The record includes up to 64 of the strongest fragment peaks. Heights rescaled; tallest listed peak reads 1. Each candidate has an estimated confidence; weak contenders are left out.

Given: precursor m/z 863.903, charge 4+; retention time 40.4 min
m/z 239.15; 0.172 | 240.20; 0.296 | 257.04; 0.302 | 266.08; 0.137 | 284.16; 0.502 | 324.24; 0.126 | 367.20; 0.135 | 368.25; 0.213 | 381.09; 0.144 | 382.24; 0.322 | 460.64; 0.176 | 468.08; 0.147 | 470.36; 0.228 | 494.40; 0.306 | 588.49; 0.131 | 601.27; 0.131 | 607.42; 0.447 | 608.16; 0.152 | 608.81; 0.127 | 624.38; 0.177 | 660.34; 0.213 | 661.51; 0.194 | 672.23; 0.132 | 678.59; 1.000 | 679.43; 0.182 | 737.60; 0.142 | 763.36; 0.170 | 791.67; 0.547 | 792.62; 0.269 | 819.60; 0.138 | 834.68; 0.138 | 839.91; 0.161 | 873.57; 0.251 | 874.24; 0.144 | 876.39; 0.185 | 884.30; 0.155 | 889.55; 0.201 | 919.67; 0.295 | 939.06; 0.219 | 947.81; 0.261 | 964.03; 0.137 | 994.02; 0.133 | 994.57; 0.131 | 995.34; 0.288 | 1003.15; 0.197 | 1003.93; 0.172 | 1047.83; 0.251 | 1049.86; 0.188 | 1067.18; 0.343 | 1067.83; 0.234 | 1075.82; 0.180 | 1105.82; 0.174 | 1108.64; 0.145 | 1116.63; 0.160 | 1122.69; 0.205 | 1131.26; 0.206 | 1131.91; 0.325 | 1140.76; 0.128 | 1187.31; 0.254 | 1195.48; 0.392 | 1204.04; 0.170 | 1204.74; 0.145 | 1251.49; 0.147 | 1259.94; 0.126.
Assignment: ENHLLALQQQQQQQQHQQQNENSAMWHQ
Estimated probability: 0.99
Runners-up: none close
Mods: none; Chemical formula: C143H218N50O49S; Theoretical neutral mass: 3451.5824 Da; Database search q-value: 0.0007; Precursor neutral mass: 3451.583 Da; Termini: one end was not made by the enzyme; Stretches of unproven order: E1-L4, H16-Q19, N20-E21, N22-A24, H27-Q28
Identified fragments:
y2 284.16
b8++ 460.64
y3 470.36
b4 494.40
b10++ 588.49
y4 601.27
b5 607.42
b6 678.59
b6 M+1 679.43
b7 791.67
b7 M+1 792.62
y13++ 819.60
y7 873.57
b8 919.67
y15++ 947.81
b9 1047.83
y17++ 1075.82
y9 1116.63

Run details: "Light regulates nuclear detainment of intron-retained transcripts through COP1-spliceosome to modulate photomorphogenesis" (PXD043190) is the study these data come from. In terms of species, the sample is from Arabidopsis thaliana. Experimental condition: genotype: DCS4 overexpression (Flag tag); treatment: immunoprecipitation bait DCS4 (Flag tag). Protease for the digest: trypsin. Instrument and fragmentation method: Orbitrap Fusion, HCD. Fragments were measured at unit resolution, so match them within 0.5 m/z.